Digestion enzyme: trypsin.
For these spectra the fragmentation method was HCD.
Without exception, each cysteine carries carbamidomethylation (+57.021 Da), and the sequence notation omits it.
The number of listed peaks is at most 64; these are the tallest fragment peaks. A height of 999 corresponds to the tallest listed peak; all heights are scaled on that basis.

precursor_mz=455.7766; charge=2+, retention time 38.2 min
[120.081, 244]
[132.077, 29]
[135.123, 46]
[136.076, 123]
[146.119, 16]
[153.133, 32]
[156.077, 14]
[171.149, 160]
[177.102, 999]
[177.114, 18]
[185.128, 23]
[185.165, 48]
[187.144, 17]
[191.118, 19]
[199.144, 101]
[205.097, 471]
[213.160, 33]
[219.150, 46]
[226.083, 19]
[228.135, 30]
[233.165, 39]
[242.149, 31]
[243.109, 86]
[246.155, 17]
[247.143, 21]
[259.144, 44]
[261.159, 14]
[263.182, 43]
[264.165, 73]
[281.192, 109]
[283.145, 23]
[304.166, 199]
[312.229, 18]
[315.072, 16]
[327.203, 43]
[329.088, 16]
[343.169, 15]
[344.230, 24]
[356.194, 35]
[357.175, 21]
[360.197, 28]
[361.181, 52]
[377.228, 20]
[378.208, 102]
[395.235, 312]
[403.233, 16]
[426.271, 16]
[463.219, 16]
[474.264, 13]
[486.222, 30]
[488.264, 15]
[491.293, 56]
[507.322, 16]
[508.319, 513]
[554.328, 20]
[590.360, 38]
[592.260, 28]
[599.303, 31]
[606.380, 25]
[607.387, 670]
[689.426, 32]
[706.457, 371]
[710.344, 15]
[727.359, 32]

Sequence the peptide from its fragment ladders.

The neutral mass calculated from the precursor m/z 455.7766 and charge 2+ is 909.539 Da.

y series, read from the C-terminus, beginning at water plus a proton (19.018):
y1 153.133: +134.115 = K(+6.02)
y2 281.192: +128.059 = Q
y3 395.235: +114.043 = N
y4 508.319: +113.084 = L/I
y5 607.387: +99.068 = V
y6 706.457: +99.070 = V
The whole peptide (MH+) lies 204.09 above the last y ion, matching a gap, perhaps F + G

b ladder as read from the N-terminus, with a proton (1.007) as the base:
b2 205.097: +204.090 = a gap, perhaps F + G
b3 304.166: +99.069 = V
b4 403.233: +99.067 = V

Partial sequence: (204.090 Da)VVLNQK(+6.02). L is written for L/I.

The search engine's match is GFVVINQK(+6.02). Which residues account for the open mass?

Gap 204.090 -> GF (204.090)
Peptide mass: 909.538 Da (calculated).

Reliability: secure
Labelled peaks:
120.081 imm. F
135.123 y1-H2O
153.133 y1
171.149 internal-VV-CO
177.102 a2
185.165 internal-VI-CO
199.144 internal-VV
205.097 b2
213.160 internal-VI
219.150 internal-FV-CO
228.135 internal-IN
243.109 internal-NQ
247.143 internal-FV
263.182 y2-H2O
264.165 y2-NH3
281.192 y2
304.166 b3
312.229 internal-VVI
327.203 internal-VIN
356.194 internal-INQ
377.228 y3-H2O
378.208 y3-NH3
395.235 y3
403.233 b4
426.271 internal-VVIN
491.293 y4-NH3
508.319 y4
590.360 y5-NH3
607.387 y5
689.426 y6-NH3
706.457 y6